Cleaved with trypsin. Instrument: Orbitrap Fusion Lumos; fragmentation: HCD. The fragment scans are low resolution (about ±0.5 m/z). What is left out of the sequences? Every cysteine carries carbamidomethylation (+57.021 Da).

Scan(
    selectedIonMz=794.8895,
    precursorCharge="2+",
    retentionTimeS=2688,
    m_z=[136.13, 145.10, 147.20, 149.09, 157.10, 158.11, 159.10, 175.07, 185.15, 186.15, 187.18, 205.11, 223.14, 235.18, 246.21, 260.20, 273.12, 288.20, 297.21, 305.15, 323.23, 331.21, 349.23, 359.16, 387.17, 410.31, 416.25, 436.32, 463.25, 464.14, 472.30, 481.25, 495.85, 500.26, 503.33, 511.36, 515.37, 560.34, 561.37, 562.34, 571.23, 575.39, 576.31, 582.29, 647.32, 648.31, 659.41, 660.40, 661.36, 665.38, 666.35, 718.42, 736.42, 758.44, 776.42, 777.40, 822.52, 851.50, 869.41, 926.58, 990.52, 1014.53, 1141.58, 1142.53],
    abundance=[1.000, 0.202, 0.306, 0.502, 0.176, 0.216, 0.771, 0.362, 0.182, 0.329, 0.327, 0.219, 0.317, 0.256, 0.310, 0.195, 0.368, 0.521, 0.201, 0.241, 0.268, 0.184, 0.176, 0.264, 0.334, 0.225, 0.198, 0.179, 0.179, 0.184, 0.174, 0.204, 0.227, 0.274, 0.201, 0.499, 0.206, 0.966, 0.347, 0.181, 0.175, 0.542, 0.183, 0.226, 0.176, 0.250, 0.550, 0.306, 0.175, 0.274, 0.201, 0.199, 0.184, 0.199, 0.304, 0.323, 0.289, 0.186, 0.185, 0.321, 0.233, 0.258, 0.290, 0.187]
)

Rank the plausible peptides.
GDDVLVHYDPM[+15.9949]IAK
Reliability: strong
Lower-ranked matches: none

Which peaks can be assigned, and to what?
136.13 [Y immonium]; 145.10 [a2+]; 147.20 [y1+]; 260.20 [a3+]; 288.20 [b3+]; 331.21 [y3+]; 359.16 [a4+]; 387.17 [b4+]; 472.30 [a5+]; 495.85 [y8++]; 500.26 [b5+]; 575.39 [y5+]; 576.31 [y5+ M+1]; 718.42 [b7-H2O+]; 736.42 [b7+]; 990.52 [y8+]; 1014.53 [b9+]

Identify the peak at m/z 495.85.
You are looking at y8++ at m/z 495.85, which corresponds to the last 8 residues (HYDPMIAK), charge 2+.

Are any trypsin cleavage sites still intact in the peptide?
None present.

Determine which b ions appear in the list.
b3, b4, b5, b7 and b9.